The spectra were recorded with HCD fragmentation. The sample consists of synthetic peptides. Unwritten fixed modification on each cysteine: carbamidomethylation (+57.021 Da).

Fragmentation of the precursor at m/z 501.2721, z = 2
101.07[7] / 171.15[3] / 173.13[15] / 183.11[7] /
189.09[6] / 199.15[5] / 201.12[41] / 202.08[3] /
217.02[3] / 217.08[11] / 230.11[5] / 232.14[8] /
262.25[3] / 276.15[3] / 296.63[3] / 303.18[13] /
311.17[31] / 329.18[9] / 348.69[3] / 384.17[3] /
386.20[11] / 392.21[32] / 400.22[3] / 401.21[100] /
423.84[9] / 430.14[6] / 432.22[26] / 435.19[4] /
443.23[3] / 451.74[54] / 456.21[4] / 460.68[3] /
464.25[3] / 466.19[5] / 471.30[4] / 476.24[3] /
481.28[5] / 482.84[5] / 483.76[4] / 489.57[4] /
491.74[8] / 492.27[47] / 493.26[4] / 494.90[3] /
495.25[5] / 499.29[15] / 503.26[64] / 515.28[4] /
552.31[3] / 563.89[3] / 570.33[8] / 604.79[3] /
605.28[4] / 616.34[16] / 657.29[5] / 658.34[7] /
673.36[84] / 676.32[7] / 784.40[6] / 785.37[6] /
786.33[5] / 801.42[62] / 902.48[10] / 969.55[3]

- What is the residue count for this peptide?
  Its length is 10 residues.

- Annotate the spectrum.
  232.14 = y(2), 303.18 = y(3), 432.22 = y(4), 503.26 = y(5), 616.34 = y(6), 673.36 = y(7), 801.42 = y(8), 401.21 = y(8)++, 902.48 = y(9), 451.74 = y(9)++, 201.12 = b(2), 329.18 = b(3), 386.20 = b(4), 499.29 = b(5), 570.33 = b(6), 784.40 = y(8)-NH3, 392.21 = y(8)-H2O++, 443.23 = y(9)-NH3++, 183.11 = b(2)-H2O, 311.17 = b(3)-H2O, 481.28 = b(5)-H2O, 552.31 = b(6)-H2O, 173.13 = a(2), 492.27 = prec-H2O++, 230.11 = int. TQ, 400.22 = int. TQGL, 101.07 = immonium Q

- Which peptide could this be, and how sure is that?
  {"VTQGLAEAGR": "99%"}

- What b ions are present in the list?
  b2, b3, b4, b5 and b6.

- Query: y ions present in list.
  y2, y3, y4, y5, y6, y7, y8 and y9.

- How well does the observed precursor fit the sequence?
  Error -0.5 ppm vs. calculated m/z 501.2724.

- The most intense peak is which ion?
  The annotation at m/z 401.21 is y(8)++, which stands for the last 8 residues (QGLAEAGR), charge 2+.